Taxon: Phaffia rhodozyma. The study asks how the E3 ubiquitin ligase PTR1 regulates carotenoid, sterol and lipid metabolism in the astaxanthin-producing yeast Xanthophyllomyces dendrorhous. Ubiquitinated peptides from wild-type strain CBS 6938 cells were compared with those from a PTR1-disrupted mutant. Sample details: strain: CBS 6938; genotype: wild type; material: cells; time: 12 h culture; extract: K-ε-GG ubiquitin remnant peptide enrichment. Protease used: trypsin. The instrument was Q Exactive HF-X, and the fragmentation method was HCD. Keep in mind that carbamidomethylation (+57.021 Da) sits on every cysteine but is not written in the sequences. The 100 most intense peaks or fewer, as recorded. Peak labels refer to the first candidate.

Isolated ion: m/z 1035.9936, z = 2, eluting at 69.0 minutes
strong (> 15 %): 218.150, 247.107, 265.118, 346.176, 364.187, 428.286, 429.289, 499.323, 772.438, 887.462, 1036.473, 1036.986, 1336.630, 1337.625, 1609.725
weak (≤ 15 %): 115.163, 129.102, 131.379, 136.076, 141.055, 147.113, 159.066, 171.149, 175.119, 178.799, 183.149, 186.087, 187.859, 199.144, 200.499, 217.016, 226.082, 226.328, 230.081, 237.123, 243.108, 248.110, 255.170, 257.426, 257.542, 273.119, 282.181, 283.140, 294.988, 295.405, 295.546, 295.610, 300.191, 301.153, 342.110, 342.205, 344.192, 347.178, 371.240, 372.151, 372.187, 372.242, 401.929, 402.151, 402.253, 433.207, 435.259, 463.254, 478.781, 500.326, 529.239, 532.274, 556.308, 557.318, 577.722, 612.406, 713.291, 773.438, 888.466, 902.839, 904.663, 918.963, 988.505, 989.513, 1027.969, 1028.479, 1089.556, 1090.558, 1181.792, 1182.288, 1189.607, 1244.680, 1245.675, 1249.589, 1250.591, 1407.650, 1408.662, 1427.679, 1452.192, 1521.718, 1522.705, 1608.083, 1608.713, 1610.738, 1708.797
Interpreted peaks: y1 +K (147.11); y2 +A (218.15); y4 +PL (428.29); y5 +A (499.32); y6 +L (612.41); y7 +C (772.44); y8 +N[Deamidated] (887.46); y9 +T (988.51); y10 +T (1089.56); y11 +C (1249.59); y12 +S (1336.63); y13 +A (1407.65); b2 +YT (265.12); b3 +V (364.19); b4 +V (463.25); y1-H2O (129.10); b2-H2O (247.11); b3-H2O (346.18); b5-H2O (532.27); a2 (237.12); a4 (435.26); int(VV-CO) (171.15); int(NA) (186.09); int(VV) (199.14); int(SNA) (273.12); int(LAP) (282.18); int(VSN-H2O) (283.14); int(TVV) (300.19); int(VSN) (301.15); int(VSNA) (372.19); imm(Y) (136.08); b2-H2O iso1 (248.11); b3-H2O iso1 (347.18); y4 iso1 (429.29); y5 iso1 (500.33); y7 iso1 (773.44); y8 iso1 (888.47); y9 iso1 (989.51); y10 iso1 (1090.56); y11 iso1 (1250.59); y12 iso1 (1337.63); y13 iso1 (1408.66)
Best hit: YTVVSNASCTTN[Deamidated]CLAPLAK
Chance of being right: 0.99
Modifications: deamidation on N12; Calculated monoisotopic mass: 2069.9762 Da; Mass error: -1.7 ppm; Backbone bonds with an ion: 15 of 18; Neutral mass: 2069.973 Da; Stretches of unproven order: Y1-T2, S5-N6, P16-L17